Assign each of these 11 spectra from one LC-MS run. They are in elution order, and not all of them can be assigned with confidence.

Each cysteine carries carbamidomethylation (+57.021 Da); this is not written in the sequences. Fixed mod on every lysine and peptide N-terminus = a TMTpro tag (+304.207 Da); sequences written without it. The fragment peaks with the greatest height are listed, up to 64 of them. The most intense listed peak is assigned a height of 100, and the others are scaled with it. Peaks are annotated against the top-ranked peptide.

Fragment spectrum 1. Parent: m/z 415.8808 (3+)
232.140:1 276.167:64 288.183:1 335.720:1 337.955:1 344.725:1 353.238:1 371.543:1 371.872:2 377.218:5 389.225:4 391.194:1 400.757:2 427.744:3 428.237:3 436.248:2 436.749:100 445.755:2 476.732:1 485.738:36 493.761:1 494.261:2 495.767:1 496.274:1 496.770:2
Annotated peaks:
| m/z | ion |
|---|---|
| 276.167 | y2+ +TR |
| 391.194 | y3+ +D |
| 288.183 | b2++ +RN |
| 344.725 | b3++ +L |
| 485.738 | b5++ +S(+79.97)D |
| 335.720 | b3-H2O++ |
| 436.749 | b5-H3PO4++ |
| 476.732 | b5-H2O++ |
Peptide call: RNLS(+79.97)DTR (prob. 0.85)
PTMs: phosphorylation on S4
Matched intensity: 86%
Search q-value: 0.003

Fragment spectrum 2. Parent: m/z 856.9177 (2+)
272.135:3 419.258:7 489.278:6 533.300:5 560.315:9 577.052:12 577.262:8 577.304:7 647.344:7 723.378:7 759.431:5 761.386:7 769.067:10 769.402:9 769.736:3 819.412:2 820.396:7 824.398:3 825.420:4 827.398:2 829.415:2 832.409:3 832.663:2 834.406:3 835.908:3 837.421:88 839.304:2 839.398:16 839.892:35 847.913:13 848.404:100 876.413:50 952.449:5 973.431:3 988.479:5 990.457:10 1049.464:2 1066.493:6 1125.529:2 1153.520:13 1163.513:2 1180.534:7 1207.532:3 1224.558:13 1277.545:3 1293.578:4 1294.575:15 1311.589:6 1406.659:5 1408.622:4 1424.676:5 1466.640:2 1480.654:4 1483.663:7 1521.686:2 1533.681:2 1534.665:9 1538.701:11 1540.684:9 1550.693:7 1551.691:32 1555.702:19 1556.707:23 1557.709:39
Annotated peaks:
| m/z | ion |
|---|---|
| 489.278 | y4+ |
| 560.315 | y5+ +A |
| 723.378 | y6+ +Y |
| 837.421 | y7+ +N |
| 952.449 | y8+ +D |
| 1066.493 | y9+ +N |
| 1180.534 | y10+ +N |
| 1294.575 | y11+ +N |
| 419.258 | b1+ +N |
| 533.300 | b2+ +N |
| 647.344 | b3+ +N |
| 761.386 | b4+ +N |
| 876.413 | b5+ +D |
| 990.457 | b6+ +N |
| 1153.520 | b7+ +Y |
| 1224.558 | b8+ +A |
| 1311.589 | b9+ +S |
| 1424.676 | b10+ +I |
| 272.135 | y2-NH3+ |
| 819.412 | y7-H2O+ |
| 820.396 | y7-NH3+ |
| 1049.464 | y9-NH3+ |
| 1163.513 | y10-NH3+ |
| 1277.545 | y11-NH3+ |
| 973.431 | b6-NH3+ |
| 1207.532 | b8-NH3+ |
| 1293.578 | b9-H2O+ |
| 1406.659 | b10-H2O+ |
| 1521.686 | b11-NH3+ |
| 1125.529 | a7+ |
| 847.913 | prec-H2O++ |
| 848.404 | prec-NH3++ |
Peptide call: NNNNDNYASINR (prob. 0.99)
PTMs: only the fixed ones
Matched intensity: 58%
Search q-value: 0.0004

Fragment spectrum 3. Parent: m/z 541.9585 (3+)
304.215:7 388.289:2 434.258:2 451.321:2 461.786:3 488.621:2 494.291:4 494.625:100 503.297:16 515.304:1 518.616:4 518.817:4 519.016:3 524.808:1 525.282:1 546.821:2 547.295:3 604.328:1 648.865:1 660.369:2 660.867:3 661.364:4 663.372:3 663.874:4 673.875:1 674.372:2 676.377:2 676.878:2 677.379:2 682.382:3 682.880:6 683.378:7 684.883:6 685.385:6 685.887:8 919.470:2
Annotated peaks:
| m/z | ion |
|---|---|
| 451.321 | y1+ +K |
| 304.215 | y2++ +R |
| 461.786 | y5++ +TVD |
| 434.258 | b1+ +E |
| 546.821 | y7-H3PO4++ |
| 604.328 | b3-H3PO4+ |
| 919.470 | b6-H3PO4+ |
Peptide call: ETS(+79.97)TVDRK (prob. 0.55); alternatively ET(+79.97)STVDRK (prob. 0.30)
Localization is not certain.

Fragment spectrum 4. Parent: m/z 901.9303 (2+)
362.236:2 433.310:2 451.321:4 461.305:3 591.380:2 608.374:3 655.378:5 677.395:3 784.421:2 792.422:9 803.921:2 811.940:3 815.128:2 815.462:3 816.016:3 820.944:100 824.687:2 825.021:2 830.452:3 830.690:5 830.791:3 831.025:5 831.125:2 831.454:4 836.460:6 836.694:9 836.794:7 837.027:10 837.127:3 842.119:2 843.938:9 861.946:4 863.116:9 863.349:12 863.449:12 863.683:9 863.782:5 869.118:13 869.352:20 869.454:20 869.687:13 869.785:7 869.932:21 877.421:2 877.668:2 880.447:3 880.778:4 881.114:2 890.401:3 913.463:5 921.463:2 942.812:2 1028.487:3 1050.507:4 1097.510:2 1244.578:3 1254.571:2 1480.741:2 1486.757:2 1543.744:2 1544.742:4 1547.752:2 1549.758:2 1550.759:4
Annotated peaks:
| m/z | ion |
|---|---|
| 451.321 | y1+ +K |
| 655.378 | y3+ +GM(+15.99) |
| 784.421 | y4+ +E |
| 913.463 | y5+ +E |
| 1028.487 | y6+ +D |
| 362.236 | b1+ +G |
| 461.305 | b2+ +V |
| 608.374 | b3+ +F |
| 890.401 | b5+ +S(+79.97)D |
| 591.380 | y3-CH4SO+ |
| 1097.510 | y7-H3PO4+ |
| 1244.578 | y8-H3PO4+ |
| 677.395 | b4-H3PO4+ |
| 792.422 | b5-H3PO4+ |
| 921.463 | b6-H3PO4+ |
| 1050.507 | b7-H3PO4+ |
| 1254.571 | b9-H3PO4+ |
| 433.310 | a2+ |
| 869.932 | prec-CH4SO++ |
Peptide call: GVFS(+79.97)DEEGM(+15.99)K (prob. 0.90)
PTMs: phosphorylation on S4 and oxidation on M9
Matched intensity: 19%
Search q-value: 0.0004

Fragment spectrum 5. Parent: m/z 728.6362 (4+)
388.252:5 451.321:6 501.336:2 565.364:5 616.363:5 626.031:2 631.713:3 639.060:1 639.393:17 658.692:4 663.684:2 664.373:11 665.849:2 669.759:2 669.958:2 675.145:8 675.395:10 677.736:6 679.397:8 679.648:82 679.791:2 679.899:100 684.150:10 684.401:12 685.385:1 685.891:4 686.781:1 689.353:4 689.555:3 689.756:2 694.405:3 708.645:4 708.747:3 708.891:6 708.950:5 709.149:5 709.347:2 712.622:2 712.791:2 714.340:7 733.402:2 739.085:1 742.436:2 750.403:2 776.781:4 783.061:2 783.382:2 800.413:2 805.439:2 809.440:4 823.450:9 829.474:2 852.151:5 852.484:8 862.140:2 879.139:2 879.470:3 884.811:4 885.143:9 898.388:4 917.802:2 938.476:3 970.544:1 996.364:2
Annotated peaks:
| m/z | ion |
|---|---|
| 451.321 | y1+ +K |
| 565.364 | y2+ +N |
| 694.405 | y3+ +E |
| 823.450 | y4+ +E |
| 938.476 | y5+ +D |
| 685.891 | y6++ +K |
| 742.436 | y7++ +L |
| 639.393 | y8+++ +K |
| 677.736 | y9+++ +D |
| 733.402 | y10+++ +S(+79.97) |
| 809.440 | y12+++ +LD |
| 714.340 | b3+ +T(+79.97)LD |
| 996.364 | b5+ +S(+79.97)D |
| 658.692 | b8+++ +KLK |
| 783.061 | b11+++ +DEE |
| 805.439 | y4-H2O+ |
| 501.336 | b2-H3PO4+ |
| 616.363 | b3-H3PO4+ |
| 898.388 | b5-H3PO4+ |
| 665.849 | b6-H3PO4++ |
Peptide call: T(+79.97)LDS(+79.97)DKLKDEENK (prob. 0.99)
PTMs: phosphorylation on T1 and phosphorylation on S4
Matched intensity: 20%
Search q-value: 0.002

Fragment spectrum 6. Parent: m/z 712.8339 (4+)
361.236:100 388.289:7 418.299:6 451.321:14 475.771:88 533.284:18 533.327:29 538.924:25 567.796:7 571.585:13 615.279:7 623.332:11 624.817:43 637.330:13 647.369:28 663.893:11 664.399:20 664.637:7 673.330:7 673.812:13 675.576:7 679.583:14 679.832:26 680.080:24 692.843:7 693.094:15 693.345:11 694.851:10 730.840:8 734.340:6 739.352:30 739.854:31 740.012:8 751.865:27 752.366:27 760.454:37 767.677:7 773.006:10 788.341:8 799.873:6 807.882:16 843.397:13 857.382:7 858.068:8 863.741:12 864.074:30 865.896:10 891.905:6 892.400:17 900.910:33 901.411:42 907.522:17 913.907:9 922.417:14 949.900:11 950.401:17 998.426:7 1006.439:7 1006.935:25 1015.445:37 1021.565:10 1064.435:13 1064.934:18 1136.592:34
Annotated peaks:
| m/z | ion |
|---|---|
| 451.321 | y1+ +K |
| 361.236 | y3++ +NR |
| 475.771 | y5++ +ND |
| 533.284 | y6++ +D |
| 673.812 | y8++ +NS(+79.97) |
| 788.341 | y10++ +ND |
| 571.585 | y11+++ +H |
| 418.299 | b1+ +I |
| 533.327 | b2+ +D |
| 647.369 | b3+ +N |
| 760.454 | b4+ +L |
| 907.522 | b5+ +F |
| 1021.565 | b6+ +N |
| 1136.592 | b7+ +D |
| 637.330 | b8++ +H |
| 751.865 | b10++ +ND |
| 949.900 | b13++ +NS(+79.97)D |
| 1064.435 | b15++ +ND |
| 567.796 | y7-H3PO4++ |
| 624.817 | y8-H3PO4++ |
| 739.352 | y10-H3PO4++ |
| 807.882 | y11-H3PO4++ |
| 922.417 | y13-H3PO4++ |
| 843.397 | b12-H3PO4++ |
| 900.910 | b13-H3PO4++ |
| 1015.445 | b15-H3PO4++ |
| 739.854 | y10-H3PO4++ iso1 |
| 752.366 | b10++ iso1 |
| 901.411 | b13-H3PO4++ iso1 |
| 950.401 | b13++ iso1 |
| 1064.934 | b15++ iso1 |
Peptide call: IDNLFNDHNDNS(+79.97)DNDNRK (prob. 0.99)
PTMs: phosphorylation on S12
Matched intensity: 67%
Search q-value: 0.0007

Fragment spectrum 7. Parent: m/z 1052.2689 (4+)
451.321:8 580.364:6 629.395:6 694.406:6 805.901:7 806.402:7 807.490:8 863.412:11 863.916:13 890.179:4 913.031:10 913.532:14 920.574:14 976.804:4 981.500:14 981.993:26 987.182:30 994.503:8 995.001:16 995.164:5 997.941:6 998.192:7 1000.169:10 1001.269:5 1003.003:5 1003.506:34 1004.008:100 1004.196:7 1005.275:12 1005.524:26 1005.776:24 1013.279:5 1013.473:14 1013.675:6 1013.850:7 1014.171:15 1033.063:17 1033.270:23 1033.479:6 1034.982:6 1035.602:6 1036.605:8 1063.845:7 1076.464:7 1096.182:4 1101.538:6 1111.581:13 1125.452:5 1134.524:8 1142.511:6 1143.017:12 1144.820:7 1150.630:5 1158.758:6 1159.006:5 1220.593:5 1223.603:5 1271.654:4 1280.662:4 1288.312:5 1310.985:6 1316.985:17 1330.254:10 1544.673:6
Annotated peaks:
| m/z | ion |
|---|---|
| 451.321 | y1+ +K |
| 580.364 | y2+ +E |
| 694.406 | y3+ +N |
| 807.490 | y4+ +L |
| 920.574 | y5+ +I |
| 1035.602 | y6+ +D |
| 1150.630 | y7+ +D |
| 913.031 | y10++ +LKE |
| 1111.581 | b7+ |
| 805.901 | b11++ |
| 863.412 | b12++ +D |
| 1142.511 | b17-H3PO4++ |
| 806.402 | b11++ iso1 |
| 863.916 | b12++ iso1 |
| 913.532 | y10++ iso1 |
| 1036.605 | y6+ iso1 |
| 1143.017 | b17-H3PO4++ iso1 |
Peptide call: HVNNNLDNNRDDICS(+79.97)TDLKEDDILNEK (prob. 0.65); alternatively HVNNNLDNNRDDICST(+79.97)DLKEDDILNEK (prob. 0.25)
Localization is not certain.

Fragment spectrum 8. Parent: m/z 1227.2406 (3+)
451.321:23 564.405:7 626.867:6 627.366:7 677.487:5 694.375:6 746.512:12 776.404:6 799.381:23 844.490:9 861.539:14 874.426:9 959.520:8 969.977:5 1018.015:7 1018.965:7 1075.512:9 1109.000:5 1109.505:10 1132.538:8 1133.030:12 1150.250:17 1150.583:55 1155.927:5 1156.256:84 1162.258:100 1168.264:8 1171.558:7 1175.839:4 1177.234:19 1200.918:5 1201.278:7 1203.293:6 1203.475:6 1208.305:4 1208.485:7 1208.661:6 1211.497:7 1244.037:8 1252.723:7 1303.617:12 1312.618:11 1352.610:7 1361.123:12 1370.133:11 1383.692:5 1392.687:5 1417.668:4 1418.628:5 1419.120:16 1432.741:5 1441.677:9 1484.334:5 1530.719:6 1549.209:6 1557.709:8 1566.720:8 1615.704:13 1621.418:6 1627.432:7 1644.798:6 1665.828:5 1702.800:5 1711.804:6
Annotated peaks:
| m/z | ion |
|---|---|
| 451.321 | y1+ +K |
| 564.405 | y2+ +L |
| 677.487 | y3+ +L |
| 844.490 | y4+ +S(+79.97) |
| 959.520 | y5+ +D |
| 1530.719 | y10+ |
| 799.381 | b4+ |
| 874.426 | b9++ |
| 1018.965 | b11++ +CE |
| 1075.512 | b12++ +L |
| 1132.538 | b13++ +N |
| 1361.123 | b17++ |
| 1418.628 | b18++ +D |
| 746.512 | y4-H3PO4+ |
| 861.539 | y5-H3PO4+ |
| 1171.558 | y7-NH3+ |
| 1432.741 | y10-H3PO4+ |
| 694.375 | b7-H3PO4++ |
| 969.977 | b11-H3PO4++ |
| 1352.610 | b17-NH3++ |
| 1133.030 | b13++ iso1 |
| 1419.120 | b18++ iso1 |
Peptide call: SEYDKSS(+79.97)YVCELNNNNDDS(+79.97)LLK (prob. 0.50); alternatively SEYDKS(+79.97)SYVCELNNNNDDS(+79.97)LLK (prob. 0.45)
Localization is not certain.

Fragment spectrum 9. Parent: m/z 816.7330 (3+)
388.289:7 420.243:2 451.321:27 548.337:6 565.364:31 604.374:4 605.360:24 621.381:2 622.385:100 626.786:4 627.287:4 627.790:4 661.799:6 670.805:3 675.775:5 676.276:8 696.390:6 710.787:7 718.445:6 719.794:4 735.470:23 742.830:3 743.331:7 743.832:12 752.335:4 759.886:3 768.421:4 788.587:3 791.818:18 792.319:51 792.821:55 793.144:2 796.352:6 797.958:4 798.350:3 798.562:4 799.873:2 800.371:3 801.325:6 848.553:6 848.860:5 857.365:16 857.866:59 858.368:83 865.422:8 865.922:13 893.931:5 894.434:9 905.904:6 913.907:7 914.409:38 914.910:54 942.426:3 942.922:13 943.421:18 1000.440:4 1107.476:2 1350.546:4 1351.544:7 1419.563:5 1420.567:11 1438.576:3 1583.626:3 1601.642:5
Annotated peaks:
| m/z | ion |
|---|---|
| 451.321 | y1+ +K |
| 565.364 | y2+ +N |
| 622.385 | y3+ +G |
| 735.470 | y4+ +L |
| 848.553 | y5+ +L |
| 420.243 | b1+ +D |
| 696.390 | b3+ +YL |
| 1350.546 | b8+ |
| 548.337 | y2-NH3+ |
| 604.374 | y3-H2O+ |
| 605.360 | y3-NH3+ |
| 718.445 | y4-NH3+ |
| 1419.563 | b9-H2O+ |
| 1583.626 | b10-NH3+ |
| 1351.544 | b8+ iso1 |
Peptide call: DYLS(+79.97)ENDESYLLGNK (prob. 0.90); alternatively DY(+79.97)LSENDESYLLGNK (prob. 0.05)
Localization is not certain.
PTMs: phosphorylation on S4
Matched intensity: 29%
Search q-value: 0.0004

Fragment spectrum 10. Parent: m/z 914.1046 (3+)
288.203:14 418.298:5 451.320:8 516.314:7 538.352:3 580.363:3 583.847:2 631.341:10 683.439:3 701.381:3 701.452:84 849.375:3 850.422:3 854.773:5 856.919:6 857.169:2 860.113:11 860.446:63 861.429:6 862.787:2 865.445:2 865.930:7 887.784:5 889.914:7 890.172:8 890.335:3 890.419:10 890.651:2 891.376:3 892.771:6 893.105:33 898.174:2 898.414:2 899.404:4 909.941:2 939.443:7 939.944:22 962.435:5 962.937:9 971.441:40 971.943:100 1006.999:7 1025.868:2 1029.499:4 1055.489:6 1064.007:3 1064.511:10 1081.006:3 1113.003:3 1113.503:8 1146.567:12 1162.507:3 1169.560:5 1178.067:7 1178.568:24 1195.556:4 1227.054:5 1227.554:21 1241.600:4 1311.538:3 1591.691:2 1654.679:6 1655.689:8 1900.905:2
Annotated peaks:
| m/z | ion |
|---|---|
| 288.203 | y2+ +LR |
| 516.314 | y4+ +LD |
| 631.341 | y5+ +D |
| 1029.499 | y8+ +WPD |
| 971.441 | y16++ |
| 418.298 | b1+ +I |
| 1055.489 | b15++ |
| 1113.003 | b16++ +D |
| 1227.054 | b18++ +LD |
| 939.443 | y16-CH4SO++ |
| 962.435 | y16-H2O++ |
| 962.937 | y16-NH3++ |
| 701.452 | b4-H3PO4+ |
| 583.847 | b8-H3PO4++ |
| 1064.007 | b16-H3PO4++ |
| 1178.067 | b18-H3PO4++ |
| 892.771 | prec-CH4SO+++ |
| 1113.503 | b16++ iso1 |
Peptide call: ISIT(+79.97)PPRDNGM(+15.99)EWPDDLDLR (prob. 0.85); alternatively IS(+79.97)ITPPRDNGM(+15.99)EWPDDLDLR (prob. 0.05)
Localization is not certain.
PTMs: phosphorylation on T4 and oxidation on M11
Matched intensity: 33%
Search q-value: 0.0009

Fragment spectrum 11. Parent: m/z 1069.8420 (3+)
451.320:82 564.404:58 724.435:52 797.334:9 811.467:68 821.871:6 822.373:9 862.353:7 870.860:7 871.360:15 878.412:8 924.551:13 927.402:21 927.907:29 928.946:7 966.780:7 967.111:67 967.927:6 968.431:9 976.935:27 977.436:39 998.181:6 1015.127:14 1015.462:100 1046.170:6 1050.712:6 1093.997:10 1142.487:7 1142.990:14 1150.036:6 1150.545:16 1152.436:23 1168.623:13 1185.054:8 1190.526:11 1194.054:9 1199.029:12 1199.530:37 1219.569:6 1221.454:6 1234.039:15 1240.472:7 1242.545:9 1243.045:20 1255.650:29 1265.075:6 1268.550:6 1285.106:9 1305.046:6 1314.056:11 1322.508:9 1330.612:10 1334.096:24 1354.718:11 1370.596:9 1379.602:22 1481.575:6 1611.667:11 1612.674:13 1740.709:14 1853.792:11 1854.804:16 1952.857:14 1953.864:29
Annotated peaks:
| m/z | ion |
|---|---|
| 451.320 | y1+ +K |
| 564.404 | y2+ +L |
| 724.435 | y3+ +C |
| 811.467 | y4+ +S |
| 924.551 | y5+ +L |
| 1168.623 | y7+ +ED |
| 1255.650 | y8+ +S |
| 1354.718 | y9+ +V |
| 1152.436 | b6+ |
| 1611.667 | b11+ |
| 1740.709 | b12+ +E |
| 1853.792 | b13+ +I |
| 1952.857 | b14+ +V |
| 1221.454 | b7-H2O+ |
| 1322.508 | b8-H2O+ |
| 1612.674 | b11+ iso1 |
| 1854.804 | b13+ iso1 |
| 1953.864 | b14+ iso1 |
Peptide call: SY(+79.97)CNDQSTGTLEIVSEDLSCLK (prob. 0.75); alternatively S(+79.97)YCNDQSTGTLEIVSEDLSCLK (prob. 0.20)
Localization is not certain.

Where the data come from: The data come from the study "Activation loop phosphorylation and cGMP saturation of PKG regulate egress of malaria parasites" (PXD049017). Taxonomy: Plasmodium falciparum 3D7. Proteins were digested with trypsin. These are CID spectra acquired on Orbitrap Eclipse.